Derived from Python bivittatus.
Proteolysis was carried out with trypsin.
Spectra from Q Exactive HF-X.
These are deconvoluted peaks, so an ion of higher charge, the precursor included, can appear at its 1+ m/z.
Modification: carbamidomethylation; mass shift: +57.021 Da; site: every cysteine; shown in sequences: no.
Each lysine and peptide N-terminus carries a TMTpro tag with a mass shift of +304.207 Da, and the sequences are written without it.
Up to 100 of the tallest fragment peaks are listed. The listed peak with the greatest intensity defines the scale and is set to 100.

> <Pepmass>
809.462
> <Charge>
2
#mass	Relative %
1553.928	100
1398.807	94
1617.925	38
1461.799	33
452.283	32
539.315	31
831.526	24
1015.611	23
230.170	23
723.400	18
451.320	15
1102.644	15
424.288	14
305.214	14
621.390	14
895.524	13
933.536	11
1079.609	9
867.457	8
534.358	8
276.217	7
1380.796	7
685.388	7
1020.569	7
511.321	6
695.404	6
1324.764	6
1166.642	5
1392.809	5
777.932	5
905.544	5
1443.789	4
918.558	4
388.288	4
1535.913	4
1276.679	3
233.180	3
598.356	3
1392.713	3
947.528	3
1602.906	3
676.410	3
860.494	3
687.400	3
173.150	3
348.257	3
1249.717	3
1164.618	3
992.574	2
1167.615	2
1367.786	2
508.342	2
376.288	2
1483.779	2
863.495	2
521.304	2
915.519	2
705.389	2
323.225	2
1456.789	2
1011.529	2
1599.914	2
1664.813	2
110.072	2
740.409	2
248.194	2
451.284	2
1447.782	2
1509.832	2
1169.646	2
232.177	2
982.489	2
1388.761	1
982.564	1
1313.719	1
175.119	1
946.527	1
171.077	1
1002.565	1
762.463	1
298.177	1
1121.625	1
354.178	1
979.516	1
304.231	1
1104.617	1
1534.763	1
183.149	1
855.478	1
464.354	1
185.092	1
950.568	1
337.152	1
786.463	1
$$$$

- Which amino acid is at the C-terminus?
  That is lysine (K).

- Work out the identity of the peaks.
  y1: 451.320
y2: 598.356
y3: 685.388
y5: 895.524
y6: 982.564
y7: 1079.609
y8: 1166.642
b1: 452.283
b2: 539.315
b4: 723.400
b6: 933.536
b7: 1020.569
y2-CH4SO: 534.358
y3-CH4SO: 621.390
y5-CH4SO: 831.526
y6-CH4SO: 918.558
y7-CH4SO: 1015.611
y8-CH4SO: 1102.644
b2-H2O: 521.304
b4-H2O: 705.389
b6-H2O: 915.519
b7-H2O: 1002.565
a1: 424.288
a2: 511.321
a4: 695.404
a6: 905.544
a7: 992.574
precursor: 1617.925
internal-SPL: 298.177
tag ion: 305.214

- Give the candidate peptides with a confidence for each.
  #1 FSPSPLSM[Oxidation]K: 99%

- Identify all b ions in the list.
  b1, b2, b4, b6 and b7.

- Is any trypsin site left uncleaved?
  None.